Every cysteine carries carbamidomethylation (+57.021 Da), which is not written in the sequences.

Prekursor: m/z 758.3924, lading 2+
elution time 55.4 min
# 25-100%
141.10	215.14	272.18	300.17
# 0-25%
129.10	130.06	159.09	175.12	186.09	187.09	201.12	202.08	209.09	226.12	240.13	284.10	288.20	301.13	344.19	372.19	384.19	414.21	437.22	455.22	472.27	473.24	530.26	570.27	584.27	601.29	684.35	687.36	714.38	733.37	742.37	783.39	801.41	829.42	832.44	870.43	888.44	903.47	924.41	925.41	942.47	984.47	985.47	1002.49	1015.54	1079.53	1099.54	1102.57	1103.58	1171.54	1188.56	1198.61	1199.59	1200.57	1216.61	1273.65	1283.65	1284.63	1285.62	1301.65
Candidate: IWNSSLQTNKEPV (99%)
Error: -1.8 ppm | Matched intensity: 53% | Precursor neutral mass: 1514.770 Da | Peptide ends: one end was not made by the enzyme | Residues whose order the peaks leave open: I1-W2, S5-Q7, T8-E11, P12-V13
Peak assignments: 215.14 -> y2 | 687.36 -> y6 | 344.19 -> y6²⁺ | 1015.54 -> y9 | 1102.57 -> y10 | 1216.61 -> y11 | 300.17 -> b2 | 414.21 -> b3 | 829.42 -> b7 | 1301.65 -> b11 | 1198.61 -> y11-H2O | 1199.59 -> y11-NH3 | 570.27 -> b5-H2O | 272.18 -> a2 | 1273.65 -> a11 | 201.12 -> int. SL | 202.08 -> int. NS | 301.13 -> int. WN | 372.19 -> int. NKE | 473.24 -> int. TNKE | 159.09 -> W immonium

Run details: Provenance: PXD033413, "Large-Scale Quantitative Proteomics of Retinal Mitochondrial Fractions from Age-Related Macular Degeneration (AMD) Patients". In terms of species, the sample is from Homo sapiens. Proteolytic enzyme: trypsin. Tandem mass spectra were obtained on Orbitrap Fusion Lumos.